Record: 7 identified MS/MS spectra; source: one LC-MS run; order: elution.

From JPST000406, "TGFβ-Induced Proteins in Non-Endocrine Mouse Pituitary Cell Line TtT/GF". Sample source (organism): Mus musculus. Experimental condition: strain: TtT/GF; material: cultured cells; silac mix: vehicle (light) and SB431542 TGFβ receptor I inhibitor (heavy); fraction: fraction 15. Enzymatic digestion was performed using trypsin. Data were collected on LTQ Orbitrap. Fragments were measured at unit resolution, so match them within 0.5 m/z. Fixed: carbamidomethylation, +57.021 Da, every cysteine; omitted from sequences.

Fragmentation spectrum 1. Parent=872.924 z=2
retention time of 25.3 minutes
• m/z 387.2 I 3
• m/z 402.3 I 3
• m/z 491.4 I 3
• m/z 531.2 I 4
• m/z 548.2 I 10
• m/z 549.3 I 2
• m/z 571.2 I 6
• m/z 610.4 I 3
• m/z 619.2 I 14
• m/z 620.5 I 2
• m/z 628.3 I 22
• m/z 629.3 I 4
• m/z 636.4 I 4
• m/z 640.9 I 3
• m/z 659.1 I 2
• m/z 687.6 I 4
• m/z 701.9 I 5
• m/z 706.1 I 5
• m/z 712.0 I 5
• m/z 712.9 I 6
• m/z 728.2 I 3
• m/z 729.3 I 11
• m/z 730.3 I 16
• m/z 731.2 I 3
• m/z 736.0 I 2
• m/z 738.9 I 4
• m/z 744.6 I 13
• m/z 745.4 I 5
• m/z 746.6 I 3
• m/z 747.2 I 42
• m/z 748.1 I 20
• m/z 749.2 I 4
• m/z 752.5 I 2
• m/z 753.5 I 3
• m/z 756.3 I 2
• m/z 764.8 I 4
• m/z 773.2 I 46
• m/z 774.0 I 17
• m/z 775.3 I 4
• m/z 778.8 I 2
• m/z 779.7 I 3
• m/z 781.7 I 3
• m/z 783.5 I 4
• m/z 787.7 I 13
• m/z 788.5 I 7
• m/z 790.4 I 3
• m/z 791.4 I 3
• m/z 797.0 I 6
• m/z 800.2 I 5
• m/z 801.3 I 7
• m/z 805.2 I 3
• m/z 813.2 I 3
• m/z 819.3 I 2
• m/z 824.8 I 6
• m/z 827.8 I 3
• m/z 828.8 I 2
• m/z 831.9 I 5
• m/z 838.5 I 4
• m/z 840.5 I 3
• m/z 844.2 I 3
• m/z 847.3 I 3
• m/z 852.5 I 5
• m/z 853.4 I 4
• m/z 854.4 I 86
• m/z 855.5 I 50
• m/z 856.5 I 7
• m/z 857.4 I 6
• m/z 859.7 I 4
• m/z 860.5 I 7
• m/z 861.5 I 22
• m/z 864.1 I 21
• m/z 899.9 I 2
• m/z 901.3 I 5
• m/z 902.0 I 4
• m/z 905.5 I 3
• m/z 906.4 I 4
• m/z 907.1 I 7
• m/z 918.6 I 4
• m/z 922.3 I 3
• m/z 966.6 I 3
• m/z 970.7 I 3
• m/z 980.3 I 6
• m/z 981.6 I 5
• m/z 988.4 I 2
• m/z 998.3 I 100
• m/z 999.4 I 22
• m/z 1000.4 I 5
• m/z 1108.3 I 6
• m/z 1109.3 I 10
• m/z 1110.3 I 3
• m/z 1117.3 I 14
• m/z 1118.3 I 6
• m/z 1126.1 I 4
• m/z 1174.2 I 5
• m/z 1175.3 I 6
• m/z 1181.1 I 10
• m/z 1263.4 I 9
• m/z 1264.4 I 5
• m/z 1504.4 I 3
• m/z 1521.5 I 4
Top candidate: AQGPQHQPGSEGPSYAK[+6.0201]
Match probability: 99%
Next best: none found
Marked peaks: y3 at 387.2, y5 at 571.2, y6 at 628.3, y10 at 998.3, y12 at 1263.4, y14^2 at 744.6, y15^2 at 773.2, b6 at 619.2, b7 at 747.2, b10 at 988.4, b11 at 1117.3, b15 at 1521.5, y10-H2O at 980.3, y11-H2O at 1108.3, b7-H2O at 729.3, b7-NH3 at 730.3, b15-NH3 at 1504.4, b16-H2O^2 at 787.7, p-H2O^2 at 864.1, y6+i at 629.3, b7-NH3+i at 731.2, b7+i at 748.1, y10+i at 999.4, b11+i at 1118.3, y12+i at 1264.4

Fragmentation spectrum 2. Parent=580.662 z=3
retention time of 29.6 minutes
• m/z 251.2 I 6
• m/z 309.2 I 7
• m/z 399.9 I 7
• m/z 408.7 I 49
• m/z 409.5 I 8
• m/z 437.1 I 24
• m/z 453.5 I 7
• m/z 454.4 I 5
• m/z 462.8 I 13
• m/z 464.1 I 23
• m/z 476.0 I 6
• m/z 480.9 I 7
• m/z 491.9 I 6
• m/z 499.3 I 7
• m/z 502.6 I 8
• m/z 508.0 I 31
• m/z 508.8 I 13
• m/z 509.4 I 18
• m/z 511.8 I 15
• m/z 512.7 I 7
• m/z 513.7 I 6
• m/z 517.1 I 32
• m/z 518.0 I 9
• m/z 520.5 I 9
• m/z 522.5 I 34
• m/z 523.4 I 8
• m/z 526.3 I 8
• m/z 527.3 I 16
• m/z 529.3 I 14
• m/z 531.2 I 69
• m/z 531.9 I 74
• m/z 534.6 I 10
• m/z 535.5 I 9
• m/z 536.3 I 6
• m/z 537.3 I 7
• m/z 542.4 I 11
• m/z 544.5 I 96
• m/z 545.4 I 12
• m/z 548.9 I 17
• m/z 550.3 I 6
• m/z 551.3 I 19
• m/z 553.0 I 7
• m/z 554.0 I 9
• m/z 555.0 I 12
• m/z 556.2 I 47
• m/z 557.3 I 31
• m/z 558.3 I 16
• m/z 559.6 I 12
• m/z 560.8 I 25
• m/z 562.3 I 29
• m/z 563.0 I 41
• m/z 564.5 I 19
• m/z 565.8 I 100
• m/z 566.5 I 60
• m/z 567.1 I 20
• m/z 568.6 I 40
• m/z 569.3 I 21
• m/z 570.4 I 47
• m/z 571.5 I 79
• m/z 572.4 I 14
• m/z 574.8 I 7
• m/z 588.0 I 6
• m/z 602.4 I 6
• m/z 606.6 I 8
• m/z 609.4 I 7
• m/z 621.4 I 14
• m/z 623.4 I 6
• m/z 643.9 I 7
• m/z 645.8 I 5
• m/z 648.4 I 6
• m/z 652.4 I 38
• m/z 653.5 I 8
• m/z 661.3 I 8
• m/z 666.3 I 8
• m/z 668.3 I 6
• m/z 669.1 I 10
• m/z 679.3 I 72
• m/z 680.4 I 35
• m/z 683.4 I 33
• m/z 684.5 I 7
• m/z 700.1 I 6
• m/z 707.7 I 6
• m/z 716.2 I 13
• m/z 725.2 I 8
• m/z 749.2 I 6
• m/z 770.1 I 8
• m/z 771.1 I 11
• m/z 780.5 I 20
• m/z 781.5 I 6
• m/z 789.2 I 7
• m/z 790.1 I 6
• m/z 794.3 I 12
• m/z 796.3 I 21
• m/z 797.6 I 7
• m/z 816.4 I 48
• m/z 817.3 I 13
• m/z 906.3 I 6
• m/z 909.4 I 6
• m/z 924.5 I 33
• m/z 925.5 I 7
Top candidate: R[+6.0201]K[+6.0201]QEELQHLEQQR[+6.0201]
Match probability: 99%
Next best: none found
Marked peaks: y2 at 309.2, y3 at 437.1, y5 at 679.3, y6 at 816.4, y6^2 at 408.7, y8^2 at 529.3, b5 at 683.4, b6 at 796.3, b7 at 924.5, b7^2 at 462.8, b8^2 at 531.2, b10^2 at 652.4, b11^2 at 716.2, y5-H2O at 661.3, b4-NH3 at 537.3, b5-NH3 at 666.3, b12^2 or y12-H2O^2 at 780.5, y5+i at 680.4, b5+i at 684.5, y6+i at 817.3, b7+i at 925.5

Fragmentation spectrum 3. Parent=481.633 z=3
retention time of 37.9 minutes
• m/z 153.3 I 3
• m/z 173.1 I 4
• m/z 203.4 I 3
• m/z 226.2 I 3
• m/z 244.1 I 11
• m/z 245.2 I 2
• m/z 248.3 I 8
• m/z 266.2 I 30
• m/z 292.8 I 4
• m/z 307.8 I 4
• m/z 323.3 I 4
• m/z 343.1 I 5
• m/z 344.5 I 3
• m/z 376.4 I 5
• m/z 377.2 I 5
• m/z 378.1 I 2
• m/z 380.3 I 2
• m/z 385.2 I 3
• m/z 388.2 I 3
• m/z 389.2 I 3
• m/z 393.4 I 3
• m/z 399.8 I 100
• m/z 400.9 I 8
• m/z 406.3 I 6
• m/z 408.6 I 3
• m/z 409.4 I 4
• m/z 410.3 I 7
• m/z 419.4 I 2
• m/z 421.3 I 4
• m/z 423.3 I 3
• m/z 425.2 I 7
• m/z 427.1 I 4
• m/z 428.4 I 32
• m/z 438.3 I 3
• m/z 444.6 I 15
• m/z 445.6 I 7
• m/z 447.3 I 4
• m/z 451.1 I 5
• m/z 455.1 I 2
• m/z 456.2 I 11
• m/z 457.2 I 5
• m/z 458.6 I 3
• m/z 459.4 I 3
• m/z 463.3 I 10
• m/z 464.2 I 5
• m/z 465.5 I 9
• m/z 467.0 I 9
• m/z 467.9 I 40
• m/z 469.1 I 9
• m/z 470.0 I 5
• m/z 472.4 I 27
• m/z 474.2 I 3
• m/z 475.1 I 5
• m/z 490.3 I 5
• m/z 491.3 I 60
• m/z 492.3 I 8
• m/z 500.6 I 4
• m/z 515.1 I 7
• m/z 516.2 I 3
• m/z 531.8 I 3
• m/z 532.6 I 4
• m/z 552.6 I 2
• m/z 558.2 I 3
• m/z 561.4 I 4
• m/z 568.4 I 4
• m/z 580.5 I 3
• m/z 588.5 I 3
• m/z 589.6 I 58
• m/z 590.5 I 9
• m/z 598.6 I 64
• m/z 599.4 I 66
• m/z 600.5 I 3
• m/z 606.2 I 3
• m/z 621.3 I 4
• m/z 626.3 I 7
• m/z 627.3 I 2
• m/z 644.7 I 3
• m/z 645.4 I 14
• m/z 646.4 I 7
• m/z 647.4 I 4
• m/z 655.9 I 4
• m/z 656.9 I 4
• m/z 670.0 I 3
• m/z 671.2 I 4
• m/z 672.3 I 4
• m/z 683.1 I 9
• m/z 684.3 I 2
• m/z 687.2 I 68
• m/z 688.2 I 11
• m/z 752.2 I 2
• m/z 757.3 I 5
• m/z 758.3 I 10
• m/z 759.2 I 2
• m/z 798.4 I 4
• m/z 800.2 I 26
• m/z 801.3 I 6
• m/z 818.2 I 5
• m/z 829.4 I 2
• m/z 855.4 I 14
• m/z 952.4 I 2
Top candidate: LK[+6.0201]QDPPIIHELK[+6.0201]
Match probability: 99%
Next best: none found
Marked peaks: y2 at 266.2, y5 at 645.4, y6 at 758.3, y7 at 855.4, y7^2 at 428.4, y8 at 952.4, y10^2 at 598.6, b4 at 491.3, b7 at 798.4, b7^2 at 399.8, b8^2 at 456.2, b10^2 at 589.6, y8-H2O^2 at 467.9, a4 at 463.3, b4+i at 492.3, y5+i at 646.4, y6+i at 759.2

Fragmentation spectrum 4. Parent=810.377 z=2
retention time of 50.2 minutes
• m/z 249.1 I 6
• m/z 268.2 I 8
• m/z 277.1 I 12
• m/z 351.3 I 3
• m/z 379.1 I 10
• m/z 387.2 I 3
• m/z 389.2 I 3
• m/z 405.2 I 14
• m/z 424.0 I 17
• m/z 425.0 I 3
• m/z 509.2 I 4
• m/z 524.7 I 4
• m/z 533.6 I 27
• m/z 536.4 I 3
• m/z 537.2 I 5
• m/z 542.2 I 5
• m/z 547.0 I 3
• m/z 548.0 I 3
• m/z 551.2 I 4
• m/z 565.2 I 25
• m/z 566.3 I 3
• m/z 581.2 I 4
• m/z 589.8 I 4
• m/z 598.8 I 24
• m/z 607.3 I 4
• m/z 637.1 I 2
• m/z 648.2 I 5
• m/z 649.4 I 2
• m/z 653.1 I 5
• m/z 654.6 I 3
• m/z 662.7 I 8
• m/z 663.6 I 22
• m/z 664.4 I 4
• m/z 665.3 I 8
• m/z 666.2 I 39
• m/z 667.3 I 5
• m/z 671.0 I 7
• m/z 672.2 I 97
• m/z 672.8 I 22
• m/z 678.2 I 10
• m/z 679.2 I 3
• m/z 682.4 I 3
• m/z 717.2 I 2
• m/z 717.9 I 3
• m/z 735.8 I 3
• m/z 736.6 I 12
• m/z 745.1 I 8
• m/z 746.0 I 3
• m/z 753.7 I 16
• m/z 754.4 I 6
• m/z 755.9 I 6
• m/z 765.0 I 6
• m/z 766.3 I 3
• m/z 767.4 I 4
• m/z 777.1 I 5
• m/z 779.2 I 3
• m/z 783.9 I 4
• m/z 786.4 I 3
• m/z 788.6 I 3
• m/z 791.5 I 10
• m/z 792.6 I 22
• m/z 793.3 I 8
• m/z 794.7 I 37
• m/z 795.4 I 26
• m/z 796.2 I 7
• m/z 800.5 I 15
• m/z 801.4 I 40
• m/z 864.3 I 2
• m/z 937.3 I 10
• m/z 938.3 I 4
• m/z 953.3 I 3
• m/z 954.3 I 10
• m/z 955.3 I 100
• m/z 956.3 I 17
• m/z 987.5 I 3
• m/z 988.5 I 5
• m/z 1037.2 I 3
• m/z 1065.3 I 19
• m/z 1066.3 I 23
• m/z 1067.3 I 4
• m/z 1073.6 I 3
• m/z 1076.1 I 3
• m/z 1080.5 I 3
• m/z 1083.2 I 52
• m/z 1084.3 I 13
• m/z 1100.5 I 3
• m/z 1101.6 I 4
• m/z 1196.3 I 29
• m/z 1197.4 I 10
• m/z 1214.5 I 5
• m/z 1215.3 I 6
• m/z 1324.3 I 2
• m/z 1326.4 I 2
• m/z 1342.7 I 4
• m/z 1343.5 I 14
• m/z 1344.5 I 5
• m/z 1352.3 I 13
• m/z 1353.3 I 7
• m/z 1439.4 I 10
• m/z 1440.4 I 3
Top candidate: LYFLQCETCHSR[+6.0201]
Match probability: 99%
Next best: none found
Marked peaks: y2 at 268.2, y3 at 405.2, y4 at 565.2, y5 at 666.2, y6 at 795.4, y7 at 955.3, y8 at 1083.2, y9 at 1196.3, y9^2 at 598.8, y10 at 1343.5, y10^2 at 672.2, y11^2 at 753.7, b2 at 277.1, b3 at 424.0, b4 at 537.2, b5 at 665.3, b7 at 954.3, b9 at 1215.3, b10 at 1352.3, b11 at 1439.4, y4-NH3 at 548.0, y8-H2O at 1065.3, y8-NH3 at 1066.3, y10-NH3 at 1326.4, a2 at 249.1, a4 at 509.2, b7-NH3 or y7-H2O at 937.3, p-H2O^2 at 801.4, b3+i at 425.0, y4+i at 566.3, y5+i at 667.3, y6+i at 796.2, y7+i at 956.3, y8-NH3+i at 1067.3, y8+i at 1084.3, y10+i at 1344.5, b10+i at 1353.3, b11+i at 1440.4

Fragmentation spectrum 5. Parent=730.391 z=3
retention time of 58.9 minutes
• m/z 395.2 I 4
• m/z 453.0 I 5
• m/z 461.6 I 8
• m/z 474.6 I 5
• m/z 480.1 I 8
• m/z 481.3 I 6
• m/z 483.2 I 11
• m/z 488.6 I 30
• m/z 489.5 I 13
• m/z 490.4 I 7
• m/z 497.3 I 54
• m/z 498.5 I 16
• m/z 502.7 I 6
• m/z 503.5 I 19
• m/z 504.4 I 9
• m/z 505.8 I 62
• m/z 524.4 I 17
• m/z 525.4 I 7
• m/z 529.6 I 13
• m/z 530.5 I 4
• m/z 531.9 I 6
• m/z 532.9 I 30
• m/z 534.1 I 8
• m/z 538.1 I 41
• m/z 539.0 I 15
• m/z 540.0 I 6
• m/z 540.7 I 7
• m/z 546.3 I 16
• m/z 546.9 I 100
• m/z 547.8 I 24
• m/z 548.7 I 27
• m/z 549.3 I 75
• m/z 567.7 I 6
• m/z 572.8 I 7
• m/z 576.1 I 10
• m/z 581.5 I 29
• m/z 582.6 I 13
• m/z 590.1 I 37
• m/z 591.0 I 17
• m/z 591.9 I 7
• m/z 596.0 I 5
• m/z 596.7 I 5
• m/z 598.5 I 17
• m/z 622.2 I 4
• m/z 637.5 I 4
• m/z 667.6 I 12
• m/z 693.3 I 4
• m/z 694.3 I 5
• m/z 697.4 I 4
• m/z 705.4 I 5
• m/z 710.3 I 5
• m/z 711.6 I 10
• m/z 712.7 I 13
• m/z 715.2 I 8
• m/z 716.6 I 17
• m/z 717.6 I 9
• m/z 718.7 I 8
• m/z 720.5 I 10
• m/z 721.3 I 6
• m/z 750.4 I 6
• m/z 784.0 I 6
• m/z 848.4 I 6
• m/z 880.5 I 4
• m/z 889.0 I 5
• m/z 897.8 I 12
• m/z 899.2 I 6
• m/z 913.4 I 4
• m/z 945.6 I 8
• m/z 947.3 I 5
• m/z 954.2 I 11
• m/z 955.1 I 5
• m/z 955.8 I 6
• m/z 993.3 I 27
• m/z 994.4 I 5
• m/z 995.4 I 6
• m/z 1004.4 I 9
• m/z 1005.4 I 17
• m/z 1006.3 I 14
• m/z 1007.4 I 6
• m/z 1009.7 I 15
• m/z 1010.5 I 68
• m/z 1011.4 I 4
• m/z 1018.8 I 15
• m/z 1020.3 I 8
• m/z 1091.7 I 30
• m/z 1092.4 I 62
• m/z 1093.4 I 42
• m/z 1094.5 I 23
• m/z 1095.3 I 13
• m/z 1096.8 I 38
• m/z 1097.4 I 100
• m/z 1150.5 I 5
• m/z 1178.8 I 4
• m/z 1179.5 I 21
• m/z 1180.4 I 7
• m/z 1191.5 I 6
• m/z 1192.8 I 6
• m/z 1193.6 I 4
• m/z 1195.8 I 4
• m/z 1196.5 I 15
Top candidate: LGHVVMGNNAVSPYQQVIEK[+6.0201]
Match probability: 99%
Next best: none found
Marked peaks: y3 at 395.2, y5 at 622.2, y6 at 750.4, y7 at 913.4, y8 at 1010.5, y8^2 at 505.8, y9 at 1097.4, y9^2 at 549.3, y10 at 1196.5, b7 at 694.3, b10 at 993.3, b10^2 at 497.3, b11 at 1092.4, b11^2 at 546.9, b12 at 1179.5, b12^2 at 590.1, b14^2 at 720.5, b16^2 at 848.4, b17^2 at 897.8, b19^2 at 1018.8, b18-H2O^2 at 945.6, b10+i at 994.4, y8+i at 1011.4, b11+i at 1093.4, b12+i at 1180.4

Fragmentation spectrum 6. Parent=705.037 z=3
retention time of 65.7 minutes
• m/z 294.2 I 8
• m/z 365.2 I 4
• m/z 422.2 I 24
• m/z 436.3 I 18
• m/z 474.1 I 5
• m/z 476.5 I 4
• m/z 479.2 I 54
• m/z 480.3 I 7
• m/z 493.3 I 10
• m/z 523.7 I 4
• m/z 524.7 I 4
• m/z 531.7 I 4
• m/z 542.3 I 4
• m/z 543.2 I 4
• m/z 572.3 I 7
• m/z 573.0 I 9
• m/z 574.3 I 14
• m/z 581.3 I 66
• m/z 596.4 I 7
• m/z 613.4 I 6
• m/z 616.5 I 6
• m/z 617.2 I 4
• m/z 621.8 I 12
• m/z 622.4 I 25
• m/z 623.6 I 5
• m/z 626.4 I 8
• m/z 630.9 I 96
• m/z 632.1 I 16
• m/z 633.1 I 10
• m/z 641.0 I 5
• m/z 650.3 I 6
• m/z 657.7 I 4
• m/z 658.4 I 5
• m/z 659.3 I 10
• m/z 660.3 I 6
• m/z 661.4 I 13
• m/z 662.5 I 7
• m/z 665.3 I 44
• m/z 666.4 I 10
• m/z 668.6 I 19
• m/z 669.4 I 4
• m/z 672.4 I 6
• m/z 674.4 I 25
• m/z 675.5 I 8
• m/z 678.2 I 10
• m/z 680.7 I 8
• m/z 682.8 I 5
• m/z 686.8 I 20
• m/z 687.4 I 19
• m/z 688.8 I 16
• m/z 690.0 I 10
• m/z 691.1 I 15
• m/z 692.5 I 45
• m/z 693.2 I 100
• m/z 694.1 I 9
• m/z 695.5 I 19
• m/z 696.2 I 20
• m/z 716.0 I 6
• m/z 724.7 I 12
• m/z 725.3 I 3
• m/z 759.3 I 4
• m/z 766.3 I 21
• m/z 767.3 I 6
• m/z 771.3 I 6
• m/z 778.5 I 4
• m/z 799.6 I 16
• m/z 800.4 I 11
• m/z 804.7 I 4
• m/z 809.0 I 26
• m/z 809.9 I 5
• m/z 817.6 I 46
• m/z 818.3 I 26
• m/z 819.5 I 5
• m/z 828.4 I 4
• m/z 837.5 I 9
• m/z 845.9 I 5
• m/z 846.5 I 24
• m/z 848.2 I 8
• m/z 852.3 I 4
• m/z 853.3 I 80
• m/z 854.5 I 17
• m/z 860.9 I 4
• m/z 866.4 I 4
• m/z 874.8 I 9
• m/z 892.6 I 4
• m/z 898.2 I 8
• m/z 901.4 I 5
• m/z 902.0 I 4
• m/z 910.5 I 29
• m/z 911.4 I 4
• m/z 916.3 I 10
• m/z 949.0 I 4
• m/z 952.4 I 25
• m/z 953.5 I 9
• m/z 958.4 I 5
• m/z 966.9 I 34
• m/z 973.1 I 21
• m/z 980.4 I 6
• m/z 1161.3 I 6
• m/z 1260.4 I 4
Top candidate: VIHGNPSGVDNAVSTWGGALR[+6.0201]
Match probability: 99%
Next best: none found
Marked peaks: y2 at 294.2, y3 at 365.2, y4 at 422.2, y5 at 479.2, y6 at 665.3, y7 at 766.3, y8 at 853.3, y9 at 952.4, b12^2 at 581.3, b13^2 at 630.9, b14^2 at 674.4, b15^2 at 724.7, b16^2 at 817.6, b17^2 at 846.5, b18^2 at 874.8, b19^2 at 910.5, b20^2 at 966.9, b13-H2O^2 at 621.8, b16-H2O^2 at 809.0, b17-H2O^2 at 837.5, y5+i at 480.3, y6+i at 666.4, y7+i at 767.3, y8+i at 854.5, y9+i at 953.5

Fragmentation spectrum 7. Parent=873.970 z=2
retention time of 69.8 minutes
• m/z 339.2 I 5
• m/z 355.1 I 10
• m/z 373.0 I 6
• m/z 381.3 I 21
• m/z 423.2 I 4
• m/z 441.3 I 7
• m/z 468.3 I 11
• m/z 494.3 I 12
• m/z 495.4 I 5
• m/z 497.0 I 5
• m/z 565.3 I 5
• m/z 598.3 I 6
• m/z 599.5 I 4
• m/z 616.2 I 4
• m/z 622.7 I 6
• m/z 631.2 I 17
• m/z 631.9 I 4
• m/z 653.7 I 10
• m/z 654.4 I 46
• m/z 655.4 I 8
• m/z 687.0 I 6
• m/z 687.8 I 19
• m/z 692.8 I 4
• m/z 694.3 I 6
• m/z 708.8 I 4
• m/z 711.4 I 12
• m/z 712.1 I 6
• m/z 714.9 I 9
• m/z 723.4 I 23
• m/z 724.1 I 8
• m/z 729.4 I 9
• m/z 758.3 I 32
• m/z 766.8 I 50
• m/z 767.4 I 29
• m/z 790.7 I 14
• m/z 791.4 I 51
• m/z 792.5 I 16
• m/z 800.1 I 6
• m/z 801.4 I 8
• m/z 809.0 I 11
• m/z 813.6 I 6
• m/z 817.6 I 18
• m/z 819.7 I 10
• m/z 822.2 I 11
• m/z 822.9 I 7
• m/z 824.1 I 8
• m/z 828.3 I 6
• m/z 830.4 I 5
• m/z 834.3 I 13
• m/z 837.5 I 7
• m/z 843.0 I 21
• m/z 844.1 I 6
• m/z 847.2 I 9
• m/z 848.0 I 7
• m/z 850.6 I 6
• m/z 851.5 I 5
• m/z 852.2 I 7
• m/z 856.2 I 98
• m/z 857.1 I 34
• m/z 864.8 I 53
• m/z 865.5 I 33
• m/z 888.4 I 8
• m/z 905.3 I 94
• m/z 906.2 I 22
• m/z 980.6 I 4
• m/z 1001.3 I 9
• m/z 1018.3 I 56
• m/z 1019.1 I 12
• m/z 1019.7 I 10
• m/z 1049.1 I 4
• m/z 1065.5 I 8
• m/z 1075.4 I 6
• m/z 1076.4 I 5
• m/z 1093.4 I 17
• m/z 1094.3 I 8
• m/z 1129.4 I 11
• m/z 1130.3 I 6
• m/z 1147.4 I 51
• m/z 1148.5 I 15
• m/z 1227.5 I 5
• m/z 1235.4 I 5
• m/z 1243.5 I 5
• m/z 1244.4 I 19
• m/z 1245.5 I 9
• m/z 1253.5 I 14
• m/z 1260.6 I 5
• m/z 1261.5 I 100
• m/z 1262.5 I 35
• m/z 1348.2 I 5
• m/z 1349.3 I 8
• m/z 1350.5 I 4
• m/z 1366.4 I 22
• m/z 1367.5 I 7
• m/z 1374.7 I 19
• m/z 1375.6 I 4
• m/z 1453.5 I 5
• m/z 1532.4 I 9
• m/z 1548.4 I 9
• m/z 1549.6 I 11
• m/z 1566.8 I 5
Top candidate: LTSAINELNHCLSLR[+6.0201]
Match probability: 99%
Next best: none found
Marked peaks: y3 at 381.3, y4 at 494.3, y5 at 654.4, y6 at 791.4, y7 at 905.3, y8 at 1018.3, y9 at 1147.4, y10 at 1261.5, y10^2 at 631.2, y11 at 1374.7, y11^2 at 687.8, y12^2 at 723.4, y13^2 at 766.8, y14^2 at 817.6, b4 at 373.0, b7 at 729.4, b10 at 1093.4, b11 at 1253.5, b12 at 1366.4, b13 at 1453.5, b14 at 1566.8, y7-NH3 at 888.4, y9-H2O at 1129.4, y10-H2O at 1243.5, b4-H2O at 355.1, b5-H2O at 468.3, b7-NH3 at 712.1, b10-H2O at 1075.4, b11-H2O at 1235.4, b14-NH3 at 1549.6, a10 at 1065.5, p-H2O^2 at 864.8, y4+i at 495.4, y5+i at 655.4, y6+i at 792.5, y7+i at 906.2, b10+i at 1094.3, y9-H2O+i at 1130.3, y9+i at 1148.5, y10+i at 1262.5, b12+i at 1367.5, y11+i at 1375.6